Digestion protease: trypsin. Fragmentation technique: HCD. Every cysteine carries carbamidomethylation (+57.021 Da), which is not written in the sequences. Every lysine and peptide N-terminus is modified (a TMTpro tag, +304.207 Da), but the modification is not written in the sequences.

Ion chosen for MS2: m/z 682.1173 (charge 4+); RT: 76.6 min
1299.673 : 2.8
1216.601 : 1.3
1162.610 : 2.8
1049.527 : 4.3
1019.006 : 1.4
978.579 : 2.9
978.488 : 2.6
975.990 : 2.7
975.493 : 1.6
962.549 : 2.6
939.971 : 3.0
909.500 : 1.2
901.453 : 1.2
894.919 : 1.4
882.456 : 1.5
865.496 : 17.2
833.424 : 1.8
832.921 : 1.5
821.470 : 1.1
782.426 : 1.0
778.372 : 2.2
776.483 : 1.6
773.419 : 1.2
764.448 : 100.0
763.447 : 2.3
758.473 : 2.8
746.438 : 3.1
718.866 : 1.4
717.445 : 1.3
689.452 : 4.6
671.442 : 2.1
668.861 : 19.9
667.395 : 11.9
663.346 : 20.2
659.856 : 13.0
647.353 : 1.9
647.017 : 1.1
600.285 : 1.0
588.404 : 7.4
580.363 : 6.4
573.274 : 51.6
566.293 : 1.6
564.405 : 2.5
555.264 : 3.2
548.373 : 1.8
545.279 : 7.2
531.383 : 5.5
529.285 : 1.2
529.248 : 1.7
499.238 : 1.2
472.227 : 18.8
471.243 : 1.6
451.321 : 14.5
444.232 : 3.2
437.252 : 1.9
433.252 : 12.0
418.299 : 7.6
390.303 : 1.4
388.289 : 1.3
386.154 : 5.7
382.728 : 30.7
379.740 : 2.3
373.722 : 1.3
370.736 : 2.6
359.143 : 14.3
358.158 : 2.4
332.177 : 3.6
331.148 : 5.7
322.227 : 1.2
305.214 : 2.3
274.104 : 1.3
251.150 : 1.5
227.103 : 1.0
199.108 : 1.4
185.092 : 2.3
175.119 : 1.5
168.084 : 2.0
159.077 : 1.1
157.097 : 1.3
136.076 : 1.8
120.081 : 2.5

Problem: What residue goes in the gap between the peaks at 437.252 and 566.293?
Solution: Observed difference: 129.041. Matching residue: glutamate (E). Residue mass: 129.043.

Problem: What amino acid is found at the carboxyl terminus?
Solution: Arginine, symbol R.

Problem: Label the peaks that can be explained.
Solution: 136.076 imm(Y), 175.119 y1, 274.104 internal-SAD, 305.214 tag ion, 332.177 y5++, 390.303 a1, 418.299 b1, 437.252 y3, 531.383 b2, 566.293 y4, 588.404 b3, 663.346 y5, 671.442 b4-H2O, 689.452 b4, 718.866 y12++, 758.473 b5-H2O, 773.419 b12-H2O++, 776.483 b5, 778.372 y6, 782.426 b12++, 832.921 y14++, 833.424 y14++ iso1, 882.456 y15++, 939.971 y16++, 962.549 b7, 975.493 y17++, 975.990 y17++ iso1, 978.488 y8, 1019.006 y18++, 1049.527 y9, 1162.610 y10, 1299.673 y11

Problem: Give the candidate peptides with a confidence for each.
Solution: LLGTSADVDIHHLASLDPEVYR
Conf.: very high, 99%
Runners-up: none

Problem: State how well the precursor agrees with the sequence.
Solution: The calculated value is m/z 682.1175, and the resulting error is -0.2 ppm.

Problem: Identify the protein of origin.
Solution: Ubiquitin-protein ligase E3C (Ube3c, Q80U95), residues 847 to 868.